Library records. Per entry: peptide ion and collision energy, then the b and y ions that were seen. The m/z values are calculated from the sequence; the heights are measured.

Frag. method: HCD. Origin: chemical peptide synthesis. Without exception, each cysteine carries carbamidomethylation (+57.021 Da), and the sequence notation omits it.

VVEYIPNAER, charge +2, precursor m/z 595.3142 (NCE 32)
175.119|130 y1,
199.144|310 b2,
293.651|50 y5^2,
328.187|200 b3,
375.199|10 y3,
489.242|20 y4,
491.250|60 b4,
586.294|1000 y5,
699.378|210 y6,
862.442|380 y7,
991.484|660 y8,
1090.553|50 y9

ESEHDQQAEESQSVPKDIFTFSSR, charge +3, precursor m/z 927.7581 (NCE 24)
175.119|40 y1,
217.082|20 b2,
349.183|30 y3,
483.183|170 b4,
496.251|30 y4,
527.707|40 b9^2,
550.790|40 y9^2,
592.229|60 b10^2,
597.299|80 y5,
598.210|190 b5,
599.317|830 y10^2,
635.745|60 b11^2,
648.851|60 y11^2,
692.367|70 y12^2,
699.774|70 b12^2,
726.269|160 b6,
743.290|190 b13^2,
744.367|90 y6,
756.396|40 y13^2,
792.824|40 b14^2,
799.912|180 y14^2,
854.328|150 b7,
857.452|120 y7,
864.434|120 y15^2,
905.398|30 b16^2,
925.365|130 b8,
962.911|100 b17^2,
964.473|210 y17^2,
972.479|190 y8,
1019.453|60 b18^2,
1028.503|170 y18^2,
1054.407|120 b9,
1092.532|190 y19^2,
1100.573|50 y9,
1150.046|300 y20^2,
1183.450|120 b10,
1197.626|1000 y10,
1218.575|70 y21^2,
1270.482|60 b11,
1283.096|30 y22^2,
1296.695|40 y11,
1383.727|50 y12,
1398.540|30 b12,
1485.572|40 b13,
1584.641|140 b14

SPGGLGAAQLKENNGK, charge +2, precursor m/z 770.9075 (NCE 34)
147.113|890 y1,
185.092|380 b2,
204.134|210 y2,
242.114|280 b3,
299.135|660 b4,
318.177|240 y3,
412.219|350 b5,
432.220|310 y4,
501.272|290 y9^2,
561.263|540 y5,
565.302|240 y11^2,
678.865|280 y14^2,
689.358|500 y6,
727.392|1000 y15^2,
802.442|330 y7,
1001.537|680 y9,
1129.596|790 y11,
1356.723|350 y14

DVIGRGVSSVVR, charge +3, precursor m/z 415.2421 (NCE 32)
175.119|170 y1,
215.103|80 b2,
274.187|20 y2,
373.256|30 y3,
458.770|300 y9^2,
460.288|50 y4,
515.312|1000 y10^2,
547.320|80 y5,
598.331|50 b6,
703.410|70 y7

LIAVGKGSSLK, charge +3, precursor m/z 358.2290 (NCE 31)
147.113|280 y1,
227.175|140 b2,
260.197|60 y2,
298.213|20 b3,
310.192|50 y6^2,
338.703|320 y7^2,
347.229|60 y3,
388.237|350 y8^2,
423.756|460 y9^2,
434.261|50 y4,
480.298|90 y10^2,
491.282|430 y5,
619.377|100 y6,
676.399|1000 y7,
775.467|170 y8,
846.504|80 y9

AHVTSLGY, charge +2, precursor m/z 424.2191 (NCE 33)
182.081|1000 y1,
209.103|590 b2,
239.103|480 y2,
308.172|380 b3,
409.219|110 b4,
496.251|160 b5,
609.336|40 b6,
666.357|70 b7

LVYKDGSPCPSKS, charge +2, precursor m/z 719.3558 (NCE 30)
213.160|600 b2,
234.145|240 y2,
321.177|80 y3,
376.223|100 b3,
418.230|640 y4,
430.729|30 b8^2,
510.745|40 b9^2,
531.748|250 y10^2,
578.260|60 y5,
613.280|1000 y11^2,
619.345|140 b5,
662.814|220 y12^2,
666.834|100 b12^2,
675.313|400 y6,
762.345|70 y7,
763.398|260 b7,
819.367|360 y8,
934.393|780 y9,
1020.482|340 b9,
1062.488|350 y10,
1204.567|160 b11,
1225.552|520 y11

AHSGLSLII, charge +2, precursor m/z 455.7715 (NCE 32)
132.102|888 y1,
209.103|382 b2,
245.186|303 y2,
296.135|135 b3,
353.157|112 b4,
466.241|405 b5,
553.273|719 b6,
666.357|1000 b7,
779.441|191 b8

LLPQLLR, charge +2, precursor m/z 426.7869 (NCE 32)
175.119|90 y1,
227.175|90 b2,
288.203|40 y2,
313.703|720 y5^2,
401.287|240 y3,
452.287|20 b4,
529.346|300 y4,
626.398|1000 y5,
739.482|10 y6

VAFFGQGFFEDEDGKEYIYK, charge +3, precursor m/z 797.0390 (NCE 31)
147.113|300 y1,
171.113|980 b2,
310.176|1000 y2,
318.181|700 b3,
423.260|210 y3,
450.745|30 y7^2,
508.258|20 y8^2,
572.780|20 y9^2,
586.324|240 y4,
630.293|110 y10^2,
694.814|100 y11^2,
707.351|30 b7,
715.366|200 y5,
768.349|340 y12^2,
841.883|210 y13^2,
843.461|30 y6,
870.394|760 y14^2,
900.483|330 y7,
934.423|140 y15^2,
962.934|970 y16^2,
1015.509|160 y8,
1036.468|570 y17^2,
1110.002|200 y18^2,
1144.552|170 y9,
1259.579|310 y10,
1388.622|200 y11,
1535.690|140 y12

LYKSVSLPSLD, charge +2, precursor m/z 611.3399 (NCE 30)
134.045|30 y1,
247.129|320 y2,
277.155|70 b2,
334.161|60 y3,
396.237|30 b7^2,
405.250|20 b3,
431.214|1000 y4,
444.763|30 b8^2,
488.279|50 b9^2,
492.282|50 b4,
544.298|80 y5,
591.350|70 b5,
678.382|140 b6,
791.466|570 b7,
945.525|120 y9,
975.551|220 b9,
1108.589|40 y10